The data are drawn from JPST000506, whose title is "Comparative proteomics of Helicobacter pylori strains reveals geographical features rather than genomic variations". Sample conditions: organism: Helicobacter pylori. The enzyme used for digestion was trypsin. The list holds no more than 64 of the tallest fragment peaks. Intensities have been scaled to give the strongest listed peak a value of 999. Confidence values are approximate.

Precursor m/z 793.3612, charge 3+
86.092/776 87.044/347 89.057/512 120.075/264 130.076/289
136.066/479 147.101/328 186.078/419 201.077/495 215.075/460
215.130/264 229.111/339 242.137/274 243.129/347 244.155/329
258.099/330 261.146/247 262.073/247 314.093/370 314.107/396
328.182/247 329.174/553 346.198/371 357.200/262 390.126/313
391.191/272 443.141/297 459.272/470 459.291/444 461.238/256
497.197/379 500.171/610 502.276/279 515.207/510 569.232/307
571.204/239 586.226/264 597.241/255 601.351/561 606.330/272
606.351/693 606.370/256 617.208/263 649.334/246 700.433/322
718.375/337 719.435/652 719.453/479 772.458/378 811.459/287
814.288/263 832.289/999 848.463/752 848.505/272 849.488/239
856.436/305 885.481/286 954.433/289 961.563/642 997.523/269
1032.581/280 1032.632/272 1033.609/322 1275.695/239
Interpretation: C(+39.99)VAEGANM(+15.99)PSSNEAIELFLQAK
Estimated confidence: less likely
Competing matches: none found
Observed mass: 2377.062 Da
Annotation: 832.289: b8, 961.563: y8, 500.171: b5, 719.453: y6, 459.291: y4, 814.288: b8-H2O, 606.370: y5, 1275.695: y11